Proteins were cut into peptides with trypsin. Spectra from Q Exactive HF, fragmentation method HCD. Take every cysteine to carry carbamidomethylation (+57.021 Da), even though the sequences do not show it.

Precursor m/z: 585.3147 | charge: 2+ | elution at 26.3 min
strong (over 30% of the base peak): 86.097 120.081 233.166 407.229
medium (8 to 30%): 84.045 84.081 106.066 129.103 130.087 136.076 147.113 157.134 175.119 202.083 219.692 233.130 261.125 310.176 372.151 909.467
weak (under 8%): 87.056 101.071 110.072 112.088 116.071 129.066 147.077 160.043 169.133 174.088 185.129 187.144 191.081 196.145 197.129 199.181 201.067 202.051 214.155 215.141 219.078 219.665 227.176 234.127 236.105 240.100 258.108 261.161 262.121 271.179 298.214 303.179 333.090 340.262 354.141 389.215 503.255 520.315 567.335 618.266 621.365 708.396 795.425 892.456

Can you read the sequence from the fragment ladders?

Neutral mass 1168.615 Da (precursor m/z 585.3147, 2+).

y ions: C-terminus first, starting mass water plus a proton (19.018):
y1 147.113: +128.095 = K
y2 310.176: +163.063 = Y
y3 407.229: +97.053 = P
y4 520.315: +113.086 = L/I
y5 621.365: +101.050 = T
y6 708.396: +87.031 = S
y7 795.425: +87.029 = S
y8 909.467: +114.042 = N
Whole peptide (MH+) minus the last y ion: 260.16 = maybe F + L/I; order not shown

Together the steps give (260.16 Da)NSSTLPYK, with each open stretch written as its mass. Any L could be I.

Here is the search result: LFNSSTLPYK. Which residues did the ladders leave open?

The gap of 260.16 is LF, calculated 260.152.
Whole peptide: calculated 1168.613 Da, measured 1168.615.

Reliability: very strong
Identified fragments: 84.081 Imm-K-NH3, 86.097 Imm-L/I, 87.056 Imm-N, 120.081 Imm-F, 129.103 y1-H2O, 130.087 y1-NH3, 136.076 Imm-Y, 147.113 y1, 174.088 internal-NS-CO, 187.144 internal-TL-CO, 197.129 internal-TL-H2O, 202.083 internal-NS, 215.141 internal-TL, 233.130 internal-PY-CO, 233.166 a2, 261.125 internal-PY, 261.161 b2, 262.121 internal-FN, 310.176 y2, 389.215 y7-H2O++, 407.229 y3, 520.315 y4, 621.365 y5, 708.396 y6, 795.425 y7, 909.467 y8